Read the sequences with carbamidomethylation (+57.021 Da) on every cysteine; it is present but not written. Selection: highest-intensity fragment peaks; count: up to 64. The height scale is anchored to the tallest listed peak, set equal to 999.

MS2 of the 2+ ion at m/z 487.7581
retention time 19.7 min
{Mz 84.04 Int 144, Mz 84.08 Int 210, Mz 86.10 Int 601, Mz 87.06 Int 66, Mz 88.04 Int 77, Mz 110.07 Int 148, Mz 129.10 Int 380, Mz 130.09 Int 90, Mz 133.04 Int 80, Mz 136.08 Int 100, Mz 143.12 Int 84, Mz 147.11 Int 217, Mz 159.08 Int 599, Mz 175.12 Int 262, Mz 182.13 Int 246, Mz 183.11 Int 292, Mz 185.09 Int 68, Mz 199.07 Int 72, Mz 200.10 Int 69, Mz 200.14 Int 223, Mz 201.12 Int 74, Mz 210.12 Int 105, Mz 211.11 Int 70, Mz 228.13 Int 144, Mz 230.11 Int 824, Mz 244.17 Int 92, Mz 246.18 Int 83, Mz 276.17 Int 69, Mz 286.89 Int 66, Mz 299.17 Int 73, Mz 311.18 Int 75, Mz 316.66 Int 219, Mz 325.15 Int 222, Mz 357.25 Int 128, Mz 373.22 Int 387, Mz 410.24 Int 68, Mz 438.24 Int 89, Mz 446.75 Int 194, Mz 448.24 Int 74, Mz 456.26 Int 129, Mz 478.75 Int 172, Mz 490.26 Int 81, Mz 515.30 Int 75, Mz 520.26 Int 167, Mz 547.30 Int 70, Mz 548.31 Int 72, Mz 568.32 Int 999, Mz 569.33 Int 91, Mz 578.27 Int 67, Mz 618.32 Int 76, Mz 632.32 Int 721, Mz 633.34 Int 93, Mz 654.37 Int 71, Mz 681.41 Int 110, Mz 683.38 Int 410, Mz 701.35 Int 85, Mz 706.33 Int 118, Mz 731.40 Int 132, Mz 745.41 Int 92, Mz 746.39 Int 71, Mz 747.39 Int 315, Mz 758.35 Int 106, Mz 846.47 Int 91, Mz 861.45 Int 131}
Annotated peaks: 175.12 -> y1 +R, 276.17 -> y2 +T, 373.22 -> y3 +P, 520.26 -> y4 +M[+15.9949], 633.34 -> y5 +L, 747.39 -> y6 +N, 846.47 -> y7 +V, 228.13 -> b2 +QV, 456.26 -> y4-CH4SO, 683.38 -> y6-CH4SO, 210.12 -> b2-H2O, 211.11 -> b2-NH3, 325.15 -> b3-NH3, 438.24 -> b4-NH3, 200.14 -> a2, 478.75 -> precursor-H2O++, 84.04 -> imm(Q-NH3), 86.10 -> imm(L/I), 87.06 -> imm(N)
Top candidate: QVNLM[+15.9949]PTR [confident]
Modified residues: oxidation on M5 | Error: +0.1 ppm | Intensity explained: 32% | Backbone bonds with an ion: 7 of 7 | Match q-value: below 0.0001 | Protein match: Uncharacterized protein (TGME49_217680, S8EUV4) | Order taken from the database: none

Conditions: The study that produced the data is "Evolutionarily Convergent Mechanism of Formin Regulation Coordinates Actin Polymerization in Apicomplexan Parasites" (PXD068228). Sample source (organism): Toxoplasma gondii ME49. Sample conditions: strain: ME49; extract: in-gel tryptic digest. The digestion used trypsin. MS instrument: Orbitrap Eclipse.